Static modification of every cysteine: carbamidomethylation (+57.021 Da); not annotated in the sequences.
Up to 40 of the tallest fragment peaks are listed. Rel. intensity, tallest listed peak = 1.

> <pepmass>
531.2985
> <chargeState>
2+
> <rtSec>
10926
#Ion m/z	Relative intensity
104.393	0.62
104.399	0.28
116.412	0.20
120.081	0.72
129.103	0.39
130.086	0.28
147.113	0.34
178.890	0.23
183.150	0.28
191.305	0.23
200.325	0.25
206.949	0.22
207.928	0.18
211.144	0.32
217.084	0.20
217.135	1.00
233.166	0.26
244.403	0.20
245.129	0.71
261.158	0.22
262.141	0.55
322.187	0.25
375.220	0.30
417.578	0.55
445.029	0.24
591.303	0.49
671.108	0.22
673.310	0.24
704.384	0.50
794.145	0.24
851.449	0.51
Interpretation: LPFIDTLDK
ID confidence: confident
Formula: C50H80N10O15
Calculated mass: 1060.5805 Da
Explained intensity: 42%
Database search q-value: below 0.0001
From protein: Putative phosphoenolpyruvate synthase regulatory protein (BB2621, Q7WJ78)
Protein's organism: Bordetella bronchiseptica
Precursor neutral mass: 1060.582 Da
Annotated peaks: 120.08 is imm. F, 129.10 is y1-H2O, 130.09 is y1-NH3, 147.11 is y1, 183.15 is a2, 211.14 is b2, 262.14 is y2, 375.22 is y3, 591.30 is y5, 704.38 is y6, 851.45 is y7

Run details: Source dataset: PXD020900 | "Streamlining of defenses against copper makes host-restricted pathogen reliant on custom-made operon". Source organism: Bordetella bronchiseptica. The sample: material: cells; medium: Stainer-Scholte medium. The proteins were cleaved with trypsin. MS instrument: Q Exactive.